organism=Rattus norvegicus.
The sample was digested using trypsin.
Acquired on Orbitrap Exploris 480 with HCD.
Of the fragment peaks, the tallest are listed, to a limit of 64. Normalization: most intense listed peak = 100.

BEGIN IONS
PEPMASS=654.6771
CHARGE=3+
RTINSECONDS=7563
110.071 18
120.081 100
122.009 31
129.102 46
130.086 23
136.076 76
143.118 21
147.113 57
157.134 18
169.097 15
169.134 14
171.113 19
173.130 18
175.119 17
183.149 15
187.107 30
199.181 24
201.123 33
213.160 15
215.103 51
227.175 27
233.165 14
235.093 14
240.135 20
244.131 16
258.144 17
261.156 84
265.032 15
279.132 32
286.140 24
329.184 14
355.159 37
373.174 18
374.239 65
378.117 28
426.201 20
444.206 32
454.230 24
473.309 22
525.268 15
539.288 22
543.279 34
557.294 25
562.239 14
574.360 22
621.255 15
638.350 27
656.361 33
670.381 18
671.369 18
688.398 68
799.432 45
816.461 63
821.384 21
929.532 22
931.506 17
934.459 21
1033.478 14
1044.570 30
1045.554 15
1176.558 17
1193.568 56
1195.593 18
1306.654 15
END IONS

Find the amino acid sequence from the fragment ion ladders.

The precursor ion at m/z 654.6771 carries charge 3+, so its neutral mass is 1961.009 Da.

The y-ion series, read from the C-terminus, with a start of 19.018 (water plus a proton):
y1 147.113: +128.095 = K
y2 261.156: +114.043 = N
y3 374.239: +113.083 = L/I
y4 473.309: +99.070 = V
y5 574.360: +101.051 = T
y6 688.398: +114.038 = N
y7 816.461: +128.063 = Q
y8 929.532: +113.071 = L/I
y9 1044.570: +115.038 = D
y10 1193.568: +148.998 = C(+45.99)
y11 1306.654: +113.086 = L/I
The last y ion falls 655.36 short of MH+, which corresponds to residues left unassigned

Here is the b series, read from the N-terminus and starting from a proton (1.007):
b2 215.103: +214.096 = maybe D + V; order not shown
b3 286.140: +71.037 = A
b4 373.174: +87.034 = S
b6 543.279: +170.105 = maybe A + V, or G + L/I; order not shown
b7 656.361: +113.082 = L/I
b 1033.478: +377.117 = residues left unassigned

Putting the steps together: [214.096 Da]AS[170.105 Da]LLC[+45.9877]DLQNTVLNK. This is not a full sequence. L is written for L/I.

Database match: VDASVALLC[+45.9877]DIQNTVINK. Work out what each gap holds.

VD weighs 214.095, for the gap of 214.096.
VA weighs 170.106, for the gap of 170.105.
Calculated mass 1960.996 Da; observed 1961.009 Da.

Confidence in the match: 99%
Labelled peaks:
147.11	y1
261.16	y2
374.24	y3
473.31	y4
574.36	y5
688.40	y6
816.46	y7
929.53	y8
1044.57	y9
1193.57	y10
1306.65	y11
215.10	b2
286.14	b3
373.17	b4
543.28	b6
656.36	b7
1033.48	b10
129.10	y1-H2O
130.09	y1-NH3
244.13	y2-NH3
670.38	y6-H2O
671.37	y6-NH3
799.43	y7-NH3
355.16	b4-H2O
454.23	b5-H2O
525.27	b6-H2O
638.35	b7-H2O
187.11	a2
258.14	a3
143.12	int(VA-CO)
171.11	int(VA)
173.13	int(TV-CO)
199.18	int(LL-CO)
201.12	int(TV)
213.16	int(VI)
227.18	int(LL)
265.03	int(C[+45.9877]D)
329.18	int(ASVA)
378.12	int(LC[+45.9877]D)